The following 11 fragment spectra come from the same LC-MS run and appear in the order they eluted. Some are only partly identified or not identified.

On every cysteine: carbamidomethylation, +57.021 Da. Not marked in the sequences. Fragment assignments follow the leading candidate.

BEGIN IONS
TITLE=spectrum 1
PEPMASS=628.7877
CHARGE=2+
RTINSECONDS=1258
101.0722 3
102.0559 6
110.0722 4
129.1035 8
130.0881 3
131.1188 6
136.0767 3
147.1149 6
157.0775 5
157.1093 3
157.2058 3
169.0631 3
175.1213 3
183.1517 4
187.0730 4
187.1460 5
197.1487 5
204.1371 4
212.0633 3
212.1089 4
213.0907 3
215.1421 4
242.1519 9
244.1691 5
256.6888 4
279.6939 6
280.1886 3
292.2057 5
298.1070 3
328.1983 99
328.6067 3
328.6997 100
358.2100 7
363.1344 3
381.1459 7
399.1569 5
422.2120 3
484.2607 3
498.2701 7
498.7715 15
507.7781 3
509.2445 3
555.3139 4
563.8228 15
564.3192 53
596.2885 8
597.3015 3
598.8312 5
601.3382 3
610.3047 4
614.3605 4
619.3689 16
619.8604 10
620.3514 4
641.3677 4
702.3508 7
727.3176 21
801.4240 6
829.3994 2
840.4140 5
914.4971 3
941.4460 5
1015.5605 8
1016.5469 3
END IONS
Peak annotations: y1 +K 147.1149; y2 +G 204.1371; y4 +SM 422.2120; y5 +S 509.2445; y7 +MS 727.3176; y8 +I 840.4140; y9 +T 941.4460; b2 +EG 187.0730; y1-H2O 129.1035; y1-NH3 130.0881; b2-H2O 169.0631; b3-H2O 298.1070; b4-H2O 399.1569; a1 102.0559
What it could be:
1) EGETIMSSSMGK: probable
Modifications: none

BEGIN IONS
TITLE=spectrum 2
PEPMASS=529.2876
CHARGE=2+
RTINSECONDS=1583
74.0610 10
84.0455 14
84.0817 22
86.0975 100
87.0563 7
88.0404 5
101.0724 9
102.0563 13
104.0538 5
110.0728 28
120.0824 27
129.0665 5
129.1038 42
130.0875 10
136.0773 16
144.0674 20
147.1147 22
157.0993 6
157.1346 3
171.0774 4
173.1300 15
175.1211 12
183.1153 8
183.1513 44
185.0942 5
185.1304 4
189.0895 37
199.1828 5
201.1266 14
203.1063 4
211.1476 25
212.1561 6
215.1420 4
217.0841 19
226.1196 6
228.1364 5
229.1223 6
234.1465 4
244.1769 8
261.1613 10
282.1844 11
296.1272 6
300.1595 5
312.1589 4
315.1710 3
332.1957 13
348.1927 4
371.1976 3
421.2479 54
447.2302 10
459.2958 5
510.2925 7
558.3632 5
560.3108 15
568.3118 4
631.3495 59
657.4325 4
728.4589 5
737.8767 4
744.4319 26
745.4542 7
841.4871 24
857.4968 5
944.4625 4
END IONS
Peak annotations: y1 +K 147.1147; y2 +N 261.1613; y3 +A 332.1957; y4 +D 447.2302; y5 +L 560.3108; y6 +A 631.3495; y7 +L 744.4319; y8 +P 841.4871; y8 2+ 421.2479; b2 +DT 217.0841; y1-H2O 129.1038; y1-NH3 130.0875; y3-NH3 315.1710; b3-H2O 296.1272; a1 88.0404; a2 189.0895; internal LA-CO 157.1346; internal PL-CO 183.1513; internal LA 185.1304; internal LD-CO 201.1266; internal PL 211.1476; internal LD 229.1223; internal PLA 282.1844; internal ALD 300.1595; internal ALDA 371.1976; immonium T 74.0610; immonium K-NH3 84.0817; immonium L/I 86.0975; immonium N 87.0563
What it could be:
1) DTPLALDANK: confident
Modifications: none

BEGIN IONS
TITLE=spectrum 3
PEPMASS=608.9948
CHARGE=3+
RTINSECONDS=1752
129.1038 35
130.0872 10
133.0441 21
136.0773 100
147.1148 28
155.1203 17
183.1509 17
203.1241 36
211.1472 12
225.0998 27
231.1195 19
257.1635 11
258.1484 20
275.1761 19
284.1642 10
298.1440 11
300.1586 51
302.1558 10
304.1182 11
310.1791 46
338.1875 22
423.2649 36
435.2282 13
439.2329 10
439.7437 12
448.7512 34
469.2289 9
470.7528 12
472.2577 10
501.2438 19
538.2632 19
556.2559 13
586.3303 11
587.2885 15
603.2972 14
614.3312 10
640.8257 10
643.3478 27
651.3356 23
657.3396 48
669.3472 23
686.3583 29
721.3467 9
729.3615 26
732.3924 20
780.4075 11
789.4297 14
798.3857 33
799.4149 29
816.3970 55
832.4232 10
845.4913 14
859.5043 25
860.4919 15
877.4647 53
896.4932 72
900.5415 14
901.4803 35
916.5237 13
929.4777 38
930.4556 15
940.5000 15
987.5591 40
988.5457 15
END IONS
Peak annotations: y1 +K 147.1148; y4 +THS 472.2577; y5 +D 587.2885; y6 +V 686.3583; y8 +PL 896.4932; y8 2+ 448.7512; b4 501.2438; b5 +L 614.3312; b6 +D 729.3615; b7 +S 816.3970; b8 +L 929.4777; y1-H2O 129.1038; y1-NH3 130.0872; y8-H2O 2+ 439.7437; b7-H2O 798.3857; a8 901.4803
What it could be:
1) RETNLDSLPLVDTHSK: confident
Modifications: none

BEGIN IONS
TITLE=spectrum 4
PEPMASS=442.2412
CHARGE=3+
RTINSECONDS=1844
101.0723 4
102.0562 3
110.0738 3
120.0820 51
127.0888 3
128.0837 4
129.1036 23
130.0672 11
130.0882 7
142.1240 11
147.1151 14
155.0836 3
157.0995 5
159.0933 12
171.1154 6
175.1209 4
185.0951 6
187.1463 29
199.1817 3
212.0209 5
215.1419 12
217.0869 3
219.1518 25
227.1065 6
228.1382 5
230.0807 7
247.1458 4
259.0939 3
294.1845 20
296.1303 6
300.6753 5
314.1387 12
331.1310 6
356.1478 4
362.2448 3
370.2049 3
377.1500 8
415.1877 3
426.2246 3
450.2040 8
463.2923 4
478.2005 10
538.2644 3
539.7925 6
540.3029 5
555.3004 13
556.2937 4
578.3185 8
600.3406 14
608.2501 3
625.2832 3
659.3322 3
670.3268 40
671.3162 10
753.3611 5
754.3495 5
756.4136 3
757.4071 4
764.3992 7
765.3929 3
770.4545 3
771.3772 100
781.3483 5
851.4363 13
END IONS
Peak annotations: y1 +K 147.1151; y3 +SK 362.2448; y4 +T 463.2923; y5 +D 578.3185; y6 +W 764.3992; y7 +S 851.4363; y7 2+ 426.2246; y10 2+ +GGL 539.7925; b2 +FV 247.1458; y1-H2O 129.1036; y1-NH3 130.0882; a2 219.1518; internal GGL 228.1382; immonium F 120.0820; immonium W 159.0933
What it could be:
1) FVGGLSWDTSKK: confident
Modifications: none

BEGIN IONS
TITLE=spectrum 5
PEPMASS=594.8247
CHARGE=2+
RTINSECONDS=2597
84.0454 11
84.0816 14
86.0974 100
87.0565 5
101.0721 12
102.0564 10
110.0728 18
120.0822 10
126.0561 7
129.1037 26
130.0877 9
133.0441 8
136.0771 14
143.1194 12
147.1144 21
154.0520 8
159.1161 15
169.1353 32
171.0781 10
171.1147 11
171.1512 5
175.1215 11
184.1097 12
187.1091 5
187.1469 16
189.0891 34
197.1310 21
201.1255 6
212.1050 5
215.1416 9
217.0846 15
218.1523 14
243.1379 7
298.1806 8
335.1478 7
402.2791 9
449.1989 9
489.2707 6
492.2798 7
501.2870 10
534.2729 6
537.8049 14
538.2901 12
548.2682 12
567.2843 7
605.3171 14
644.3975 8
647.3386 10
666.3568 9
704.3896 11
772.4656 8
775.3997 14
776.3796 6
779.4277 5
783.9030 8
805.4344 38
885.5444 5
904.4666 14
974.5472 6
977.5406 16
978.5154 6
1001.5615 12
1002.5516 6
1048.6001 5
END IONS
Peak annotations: y1 +K 147.1144; y5 567.2843; y6 +V 666.3568; y7 +L 779.4277; y9 +PT 977.5406; y9 2+ 489.2707; y10 2+ +P 537.8049; b2 +NP 212.1050; y1-H2O 129.1037; y1-NH3 130.0877; a1 87.0565; a2 184.1097; immonium K-NH3 84.0816; immonium L/I 86.0974; immonium F 120.0822
What it could be:
1) NPPTLVGDFTK: probable
Modifications: none

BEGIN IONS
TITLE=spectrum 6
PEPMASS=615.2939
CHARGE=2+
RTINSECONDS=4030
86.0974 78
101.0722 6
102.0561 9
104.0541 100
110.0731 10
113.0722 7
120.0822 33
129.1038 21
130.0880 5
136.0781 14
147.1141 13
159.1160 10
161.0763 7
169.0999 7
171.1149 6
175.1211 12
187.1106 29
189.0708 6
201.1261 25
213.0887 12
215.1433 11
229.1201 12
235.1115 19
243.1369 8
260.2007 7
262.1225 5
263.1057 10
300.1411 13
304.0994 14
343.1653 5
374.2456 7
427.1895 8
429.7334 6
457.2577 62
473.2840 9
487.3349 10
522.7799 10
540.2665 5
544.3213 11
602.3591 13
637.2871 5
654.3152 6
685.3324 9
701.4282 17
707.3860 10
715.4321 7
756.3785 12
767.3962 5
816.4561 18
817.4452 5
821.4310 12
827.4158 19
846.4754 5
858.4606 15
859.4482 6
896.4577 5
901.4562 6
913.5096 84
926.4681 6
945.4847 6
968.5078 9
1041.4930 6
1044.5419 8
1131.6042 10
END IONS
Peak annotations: y1 +R 175.1211; y5 685.3324; y5 2+ 343.1653; y6 +A 756.3785; y7 +A 827.4158; y8 +V 926.4681; y9 +D 1041.4930; b2 +GM 189.0708; b3 +D 304.0994; a2 161.0763; immonium E 102.0561; immonium M 104.0541; immonium F 120.0822
What it could be:
1) GMDVAASEFFR: probable
Modifications: none

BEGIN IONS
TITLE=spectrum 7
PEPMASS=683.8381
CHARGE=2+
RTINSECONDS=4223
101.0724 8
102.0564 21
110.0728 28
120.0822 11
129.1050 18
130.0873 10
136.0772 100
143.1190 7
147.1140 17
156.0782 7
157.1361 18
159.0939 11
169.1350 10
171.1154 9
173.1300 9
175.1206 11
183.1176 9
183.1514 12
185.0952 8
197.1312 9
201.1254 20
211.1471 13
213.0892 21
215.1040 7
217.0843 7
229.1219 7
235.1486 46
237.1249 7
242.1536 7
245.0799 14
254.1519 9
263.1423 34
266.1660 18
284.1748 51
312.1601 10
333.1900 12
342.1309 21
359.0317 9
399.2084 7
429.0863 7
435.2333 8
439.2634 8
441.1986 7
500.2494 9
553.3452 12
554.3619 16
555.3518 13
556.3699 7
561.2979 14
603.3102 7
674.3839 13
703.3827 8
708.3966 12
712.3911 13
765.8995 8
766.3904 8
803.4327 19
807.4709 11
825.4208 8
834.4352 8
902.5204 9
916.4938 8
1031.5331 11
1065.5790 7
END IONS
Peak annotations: y1 +R 175.1206; y3 +GT 333.1900; y5 +LD 561.2979; y6 +I 674.3839; y7 +E 803.4327; y8 +L 916.4938; y9 +D 1031.5331; immonium E 102.0564; immonium Y 136.0772
What it could be:
1) DGYDLEILDGTR: probable
Modifications: none

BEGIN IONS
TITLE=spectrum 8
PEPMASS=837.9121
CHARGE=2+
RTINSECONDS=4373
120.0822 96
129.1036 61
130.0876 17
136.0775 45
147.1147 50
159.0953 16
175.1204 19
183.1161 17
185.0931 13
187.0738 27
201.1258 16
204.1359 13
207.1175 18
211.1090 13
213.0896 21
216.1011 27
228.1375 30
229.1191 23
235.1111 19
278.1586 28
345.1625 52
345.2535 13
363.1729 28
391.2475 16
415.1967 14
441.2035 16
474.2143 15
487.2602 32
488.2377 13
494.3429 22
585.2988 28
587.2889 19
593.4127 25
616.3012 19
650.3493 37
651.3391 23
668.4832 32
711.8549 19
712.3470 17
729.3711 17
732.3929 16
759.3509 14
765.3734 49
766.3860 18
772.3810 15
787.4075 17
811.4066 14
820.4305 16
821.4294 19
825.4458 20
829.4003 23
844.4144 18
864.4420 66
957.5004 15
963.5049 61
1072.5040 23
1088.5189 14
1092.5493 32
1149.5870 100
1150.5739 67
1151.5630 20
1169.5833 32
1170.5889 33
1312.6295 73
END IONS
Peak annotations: y1 +K 147.1147; y2 +M 278.1586; y3 +I 391.2475; y5 +CV 650.3493; y6 +D 765.3734; y7 +V 864.4420; y8 +V 963.5049; y9 +E 1092.5493; y10 +G 1149.5870; y11 +Y 1312.6295; b2 +FS 235.1111; b3 +Q 363.1729; y1-H2O 129.1036; y1-NH3 130.0876; y12-H2O 2+ 711.8549; y12-NH3 2+ 712.3470; b3-H2O 345.1625; a2 207.1175; prec-NH3 2+ 829.4003; internal GE 187.0738; internal EV-CO 201.1258; internal EV-H2O 211.1090; internal SQ 216.1011; internal EV 229.1191; immonium F 120.0822; immonium Y 136.0775
What it could be:
1) FSQYGEVVDCVIMK: confident
Modifications: only the fixed ones

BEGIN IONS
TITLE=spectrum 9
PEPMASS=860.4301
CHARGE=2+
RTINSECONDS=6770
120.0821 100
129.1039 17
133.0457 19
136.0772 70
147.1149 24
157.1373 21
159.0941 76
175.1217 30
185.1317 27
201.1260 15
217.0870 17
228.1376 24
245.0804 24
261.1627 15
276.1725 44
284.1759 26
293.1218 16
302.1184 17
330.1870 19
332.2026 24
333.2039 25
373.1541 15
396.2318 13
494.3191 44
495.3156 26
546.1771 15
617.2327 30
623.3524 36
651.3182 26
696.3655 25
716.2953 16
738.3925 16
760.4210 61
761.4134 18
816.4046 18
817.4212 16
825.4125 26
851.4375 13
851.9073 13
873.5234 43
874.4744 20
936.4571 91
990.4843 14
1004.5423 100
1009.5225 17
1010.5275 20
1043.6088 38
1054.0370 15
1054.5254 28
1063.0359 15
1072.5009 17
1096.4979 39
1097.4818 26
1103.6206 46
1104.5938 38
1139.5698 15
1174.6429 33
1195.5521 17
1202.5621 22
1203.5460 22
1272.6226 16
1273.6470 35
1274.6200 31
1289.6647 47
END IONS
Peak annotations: y1 +R 175.1217; y5 623.3524; y6 +H 760.4210; y8 +ML 1004.5423; y9 +V 1103.6206; y10 +A 1174.6429; y11 +D 1289.6647; y12 2+ +W 738.3925; b2 +DE 245.0804; b4 +WD 546.1771; b5 +A 617.2327; b6 +V 716.2953; b9 +MLH 1097.4818; y11-NH3 1272.6226; a2 217.0870; prec-NH3 2+ 851.9073; internal WDA 373.1541; immonium F 120.0821; immonium W 159.0941
What it could be:
1) DEWDAVMLHSFTLR: probable
Modifications: none

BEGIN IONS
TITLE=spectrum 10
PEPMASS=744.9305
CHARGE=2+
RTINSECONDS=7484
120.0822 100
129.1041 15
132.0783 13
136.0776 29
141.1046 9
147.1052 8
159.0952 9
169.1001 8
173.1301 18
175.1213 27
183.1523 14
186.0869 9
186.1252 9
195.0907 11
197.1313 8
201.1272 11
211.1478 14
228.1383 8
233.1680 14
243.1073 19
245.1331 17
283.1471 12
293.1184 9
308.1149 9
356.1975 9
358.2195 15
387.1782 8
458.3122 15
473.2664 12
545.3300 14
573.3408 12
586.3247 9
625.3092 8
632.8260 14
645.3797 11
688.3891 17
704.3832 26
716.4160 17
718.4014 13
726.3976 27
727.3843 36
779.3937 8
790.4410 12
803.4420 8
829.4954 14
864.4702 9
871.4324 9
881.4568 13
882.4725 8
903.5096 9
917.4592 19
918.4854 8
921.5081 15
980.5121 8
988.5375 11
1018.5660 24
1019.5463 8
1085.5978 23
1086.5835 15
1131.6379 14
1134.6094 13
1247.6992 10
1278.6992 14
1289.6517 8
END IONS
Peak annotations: y8 790.4410; y9 +I 903.5096; y10 +D 1018.5660; y11 +I 1131.6379; y12 +F 1278.6992; y13 2+ +P 688.3891; b2 +LP 211.1478; b3 +F 358.2195; b5 +ID 586.3247; y1-H2O 129.1041; a2 183.1523; immonium F 120.0822
What it could be:
1) LPFIDISVAVATDK: likely

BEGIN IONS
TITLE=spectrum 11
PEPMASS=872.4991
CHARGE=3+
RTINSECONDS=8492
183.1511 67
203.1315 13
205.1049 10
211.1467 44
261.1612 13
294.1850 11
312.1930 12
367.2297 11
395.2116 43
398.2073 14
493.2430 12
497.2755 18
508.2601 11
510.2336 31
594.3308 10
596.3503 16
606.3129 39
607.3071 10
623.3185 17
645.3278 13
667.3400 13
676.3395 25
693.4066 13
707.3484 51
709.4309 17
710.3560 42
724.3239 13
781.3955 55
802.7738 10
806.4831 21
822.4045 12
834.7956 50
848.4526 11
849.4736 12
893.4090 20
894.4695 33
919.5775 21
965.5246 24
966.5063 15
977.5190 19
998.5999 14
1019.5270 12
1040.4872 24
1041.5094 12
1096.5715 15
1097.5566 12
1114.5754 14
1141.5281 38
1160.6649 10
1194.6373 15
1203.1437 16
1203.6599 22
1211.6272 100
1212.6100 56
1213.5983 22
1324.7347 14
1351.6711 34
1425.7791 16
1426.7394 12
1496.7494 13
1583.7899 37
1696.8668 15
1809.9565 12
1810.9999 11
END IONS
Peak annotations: y4 493.2430; y7 +ILE 848.4526; y9 +HE 1114.5754; y10 +P 1211.6272; y10 2+ 606.3129; y13 +ATL 1496.7494; y14 +S 1583.7899; y15 +I 1696.8668; y16 +L 1809.9565; y22 2+ 1203.1437; y23 3+ +P 834.7956; b2 +LP 211.1467; b8 806.4831; b9 +L 919.5775; y22-NH3 2+ 1194.6373; a2 183.1511; internal TLP 312.1930
What it could be:
1) LPPATQVVLISATLPHEILEMTNK: probable
Modifications: none

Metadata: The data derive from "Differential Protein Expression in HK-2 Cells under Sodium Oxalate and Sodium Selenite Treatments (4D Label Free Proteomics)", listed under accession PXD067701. Organism: Homo sapiens. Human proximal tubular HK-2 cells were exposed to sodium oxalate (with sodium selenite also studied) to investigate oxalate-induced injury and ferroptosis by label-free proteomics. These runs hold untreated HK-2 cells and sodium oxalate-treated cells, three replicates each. The sample: strain: HK-2; material: cells. Digestion was done with trypsin. Spectra were recorded on Q Exactive using HCD fragmentation.